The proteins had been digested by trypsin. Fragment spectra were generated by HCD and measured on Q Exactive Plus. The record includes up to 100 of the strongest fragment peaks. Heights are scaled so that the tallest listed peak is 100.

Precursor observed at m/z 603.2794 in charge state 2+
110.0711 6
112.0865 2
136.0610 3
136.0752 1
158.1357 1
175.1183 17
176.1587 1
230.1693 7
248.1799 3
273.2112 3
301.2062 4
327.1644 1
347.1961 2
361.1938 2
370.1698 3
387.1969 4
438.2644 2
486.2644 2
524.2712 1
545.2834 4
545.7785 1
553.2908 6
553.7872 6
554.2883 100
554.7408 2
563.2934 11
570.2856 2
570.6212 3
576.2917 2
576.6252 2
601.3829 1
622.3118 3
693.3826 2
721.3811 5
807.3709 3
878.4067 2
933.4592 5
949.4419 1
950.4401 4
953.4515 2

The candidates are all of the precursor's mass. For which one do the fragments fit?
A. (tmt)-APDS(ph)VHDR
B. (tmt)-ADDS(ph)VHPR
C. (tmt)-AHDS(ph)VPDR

Answer: C, (tmt)-AHDS(ph)VPDR. Matched b and y ions stand at 2 for A, 2 for B and 6 for C.

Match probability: 99%
Marked peaks:
110.0711 → H immonium
112.0865 → R-NH3 immonium
175.1183 → y1
230.1693 → intact tag
273.2112 → a1
301.2062 → b1
361.1938 → b5-H3PO4 2+
370.1698 → y3-NH3
387.1969 → y3
438.2644 → b2
486.2644 → y4
553.2908 → b3
554.2883 → p-H3PO4 2+
622.3118 → b4-H3PO4
721.3811 → b5-H3PO4
807.3709 → y7-H3PO4
933.4592 → b7-H3PO4